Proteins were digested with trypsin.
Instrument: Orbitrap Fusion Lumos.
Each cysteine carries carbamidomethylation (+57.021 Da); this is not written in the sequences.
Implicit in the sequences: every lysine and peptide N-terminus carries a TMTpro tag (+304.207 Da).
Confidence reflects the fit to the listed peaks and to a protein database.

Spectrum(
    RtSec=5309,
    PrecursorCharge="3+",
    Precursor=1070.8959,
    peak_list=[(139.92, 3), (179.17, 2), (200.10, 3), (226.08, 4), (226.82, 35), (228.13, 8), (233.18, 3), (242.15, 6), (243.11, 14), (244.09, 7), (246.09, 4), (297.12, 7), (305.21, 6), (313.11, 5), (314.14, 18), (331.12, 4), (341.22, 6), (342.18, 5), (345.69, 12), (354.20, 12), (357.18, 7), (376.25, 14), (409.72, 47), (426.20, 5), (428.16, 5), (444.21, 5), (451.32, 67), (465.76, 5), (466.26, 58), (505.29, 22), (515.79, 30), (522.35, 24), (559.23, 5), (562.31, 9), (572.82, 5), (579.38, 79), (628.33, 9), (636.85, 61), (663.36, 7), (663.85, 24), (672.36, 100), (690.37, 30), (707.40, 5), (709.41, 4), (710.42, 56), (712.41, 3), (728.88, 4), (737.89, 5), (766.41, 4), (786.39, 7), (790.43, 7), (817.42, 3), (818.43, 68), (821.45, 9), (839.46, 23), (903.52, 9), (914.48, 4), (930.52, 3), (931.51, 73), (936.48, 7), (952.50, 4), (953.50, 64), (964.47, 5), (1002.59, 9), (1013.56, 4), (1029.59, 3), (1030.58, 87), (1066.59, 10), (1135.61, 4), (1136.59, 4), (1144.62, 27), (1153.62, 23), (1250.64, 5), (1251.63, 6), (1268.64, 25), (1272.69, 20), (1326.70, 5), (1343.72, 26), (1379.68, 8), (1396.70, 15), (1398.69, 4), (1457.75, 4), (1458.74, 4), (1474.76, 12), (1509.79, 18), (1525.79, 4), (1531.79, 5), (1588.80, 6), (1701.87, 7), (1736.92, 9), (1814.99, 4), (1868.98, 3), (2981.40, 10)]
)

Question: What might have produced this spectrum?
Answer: AEGQQLVNQAMGGILQDSINEMGAK (prob. 0.99)

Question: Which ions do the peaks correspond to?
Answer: 200.10 [internal QA]; 228.13 [internal IN]; 242.15 [internal QL]; 243.11 [internal NQ]; 244.09 [internal QD]; 246.09 [internal MGG]; 305.21 [cleaved tag]; 313.11 [internal QDS-18]; 314.14 [internal GQQ]; 331.12 [internal QDS]; 341.22 [internal QLV]; 342.18 [internal VNQ]; 357.18 [internal LQD]; 376.25 [b1]; 444.21 [internal LQDS]; 451.32 [y1]; 505.29 [b2]; 522.35 [y2]; 562.31 [b3]; 579.38 [y3]; 672.36 [b4-18]; 690.37 [b4]; 710.42 [y4]; 790.43 [a5]; 818.43 [b5]; 821.45 [y5-18]; 839.46 [y5]; 903.52 [a6]; 914.48 [b6-17]; 931.51 [b6]; 936.48 [y6-17]; 953.50 [y6]; 1002.59 [a7]; 1013.56 [b7-17]; 1030.58 [b7]; 1066.59 [y7]; 1135.61 [y8-18]; 1136.59 [y8-17]; 1144.62 [b8]; 1153.62 [y8]; 1250.64 [y9-18]; 1251.63 [y9-18 13C]; 1268.64 [y9]; 1272.69 [b9]; 1326.70 [b10-17]; 1343.72 [b10]; 1379.68 [y10-17]; 1396.70 [y10]; 1474.76 [b11]; 1509.79 [y11]; 1531.79 [b12]; 1588.80 [b13]; 1701.87 [b14]; 1736.92 [y14]

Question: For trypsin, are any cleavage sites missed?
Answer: Missed sites: 0.

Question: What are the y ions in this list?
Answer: y1, y2, y3, y4, y5, y6, y7, y8, y9, y10, y11 and y14.

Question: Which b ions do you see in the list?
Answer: b1, b2, b3, b4, b5, b6, b7, b8, b9, b10, b11, b12, b13 and b14.

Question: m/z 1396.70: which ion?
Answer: The ion at m/z 1396.70 is y10, corresponding to the last 10 residues (QDSINEMGAK), charge 1+.